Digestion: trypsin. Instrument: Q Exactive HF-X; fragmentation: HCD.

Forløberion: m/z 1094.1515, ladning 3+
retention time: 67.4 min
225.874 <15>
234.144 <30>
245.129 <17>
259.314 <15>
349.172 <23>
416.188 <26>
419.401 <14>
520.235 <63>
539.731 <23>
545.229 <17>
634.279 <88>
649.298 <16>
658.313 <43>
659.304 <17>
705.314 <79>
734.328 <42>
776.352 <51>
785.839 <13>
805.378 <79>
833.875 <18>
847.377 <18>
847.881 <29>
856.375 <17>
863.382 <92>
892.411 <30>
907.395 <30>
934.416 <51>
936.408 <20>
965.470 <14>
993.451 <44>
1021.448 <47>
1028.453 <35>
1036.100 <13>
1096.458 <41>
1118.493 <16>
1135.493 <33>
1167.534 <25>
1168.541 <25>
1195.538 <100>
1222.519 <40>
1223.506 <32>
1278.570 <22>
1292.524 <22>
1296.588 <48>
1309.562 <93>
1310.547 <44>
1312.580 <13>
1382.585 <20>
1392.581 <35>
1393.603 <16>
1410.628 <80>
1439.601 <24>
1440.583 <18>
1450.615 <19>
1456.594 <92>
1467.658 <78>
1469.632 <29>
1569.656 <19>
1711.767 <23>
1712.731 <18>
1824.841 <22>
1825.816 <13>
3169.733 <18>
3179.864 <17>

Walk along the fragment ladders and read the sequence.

The precursor m/z of 1094.1515 at charge 3+ translates to a neutral mass of 3279.433 Da.

Series: y; read from: C-terminus; start: water plus a proton (19.018):
y2 234.144: +215.126 = a mass that would fit K + S
y3 349.172: +115.028 = D
y5 520.235: +171.063 = a mass that would fit G + N
y6 634.279: +114.044 = N
y7 705.314: +71.035 = A
y8 776.352: +71.038 = A
y9 863.382: +87.030 = S
y10 934.416: +71.034 = A
y11 1021.448: +87.032 = S
y12 1135.493: +114.045 = N
y13 1222.519: +87.026 = S
y14 1309.562: +87.043 = S
y15 1456.594: +147.032 = M(+15.99)
The gap from the last y ion to the whole peptide (MH+) is 1823.85, which corresponds to a stretch of undetermined residues

In the b series, reading runs from the N-terminus and begins at a proton (1.007):
b(n) 416.188: +415.181 = a stretch of undetermined residues
b(n) 545.229: +129.041 = E
b(n) 658.313: +113.084 = L/I
b(n) 805.378: +147.065 = F
b(n) 892.411: +87.033 = S
b(n) 993.451: +101.040 = T
b(n) 1096.458: +103.007 = C
b(n) 1195.538: +99.080 = V
b(n) 1296.588: +101.050 = T
b(n) 1410.628: +114.040 = N
b(n) 1467.658: +57.030 = G
b(n) 1711.767: +244.109 = a mass that would fit F + P, or L/I + M
b(n) 1824.841: +113.074 = L/I

The steps fix [415.181]ELFSTCVTNG[244.109]LM(ox)SSNSASAAN[171.063]D[215.126], where a mass stands for residues that they leave open. Mass does not tell L from I, so L stands for either.

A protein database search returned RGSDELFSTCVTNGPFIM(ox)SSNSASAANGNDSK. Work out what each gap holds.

415.181: RGSD, 415.182 by calculation
244.109: PF, 244.121 by calculation
171.063: GN, 171.064 by calculation
215.126: SK, 215.127 by calculation
Calculated mass 3279.441 Da; observed 3279.433 Da.

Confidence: 99%
Annotated peaks: [(234.144, "y2"), (245.129, "PF internal"), (349.172, "y3"), (416.188, "b4"), (520.235, "y5"), (539.731, "b10-18(2+)"), (545.229, "b5"), (634.279, "y6"), (658.313, "b6"), (705.314, "y7"), (734.328, "b14(2+)"), (776.352, "y8"), (805.378, "b7"), (847.377, "b16-18(2+)"), (847.881, "b16-17(2+)"), (856.375, "b16(2+)"), (863.382, "y9"), (892.411, "b8"), (907.395, "y18(2+)"), (934.416, "y10"), (965.470, "a9"), (993.451, "b9"), (1021.448, "y11"), (1096.458, "b10"), (1135.493, "y12"), (1167.534, "a11"), (1168.541, "a11 13C"), (1195.538, "b11"), (1222.519, "y13"), (1278.570, "b12-18"), (1292.524, "y14-17"), (1296.588, "b12"), (1309.562, "y14"), (1393.603, "b13-17"), (1410.628, "b13"), (1450.615, "b14-17"), (1456.594, "y15"), (1467.658, "b14"), (1569.656, "y16"), (1711.767, "b16"), (1824.841, "b17")]